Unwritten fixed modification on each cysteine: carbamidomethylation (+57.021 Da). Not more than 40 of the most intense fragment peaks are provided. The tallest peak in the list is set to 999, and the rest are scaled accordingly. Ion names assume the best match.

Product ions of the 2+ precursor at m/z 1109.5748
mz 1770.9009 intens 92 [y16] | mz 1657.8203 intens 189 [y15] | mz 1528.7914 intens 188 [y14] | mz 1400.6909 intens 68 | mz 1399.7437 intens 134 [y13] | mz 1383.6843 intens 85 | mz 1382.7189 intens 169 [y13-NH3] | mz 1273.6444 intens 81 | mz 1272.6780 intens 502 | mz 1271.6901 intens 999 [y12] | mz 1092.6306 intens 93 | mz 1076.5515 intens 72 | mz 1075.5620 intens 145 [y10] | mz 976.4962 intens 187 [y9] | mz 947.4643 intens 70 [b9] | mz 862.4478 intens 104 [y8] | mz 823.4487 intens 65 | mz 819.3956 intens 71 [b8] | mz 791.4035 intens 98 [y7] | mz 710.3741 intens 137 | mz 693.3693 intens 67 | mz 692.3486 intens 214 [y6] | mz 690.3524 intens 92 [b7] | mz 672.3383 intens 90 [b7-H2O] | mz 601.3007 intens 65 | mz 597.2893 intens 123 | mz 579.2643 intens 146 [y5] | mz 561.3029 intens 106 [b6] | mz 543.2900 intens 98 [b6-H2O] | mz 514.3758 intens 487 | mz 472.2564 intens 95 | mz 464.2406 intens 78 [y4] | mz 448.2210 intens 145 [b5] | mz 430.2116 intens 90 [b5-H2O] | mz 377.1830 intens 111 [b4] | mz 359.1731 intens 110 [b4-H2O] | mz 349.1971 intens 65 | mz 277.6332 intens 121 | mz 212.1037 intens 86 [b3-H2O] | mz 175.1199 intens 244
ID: ASAFALQ(deam)EQPVVNAVIDDTTK - 0.99
PTMs: deamidation on Q7
Cleavages seen: 13 of 20
Protein's organism: Homo sapiens
Neutral mass: 2217.135 Da

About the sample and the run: Taxonomy: Homo sapiens. The sample: material: kidney biopsy, formalin-fixed paraffin-embedded; clinical group: focal segmental glomerulosclerosis (children). The enzyme used for digestion was trypsin. MS/MS on Q Exactive HF, fragmentation by HCD.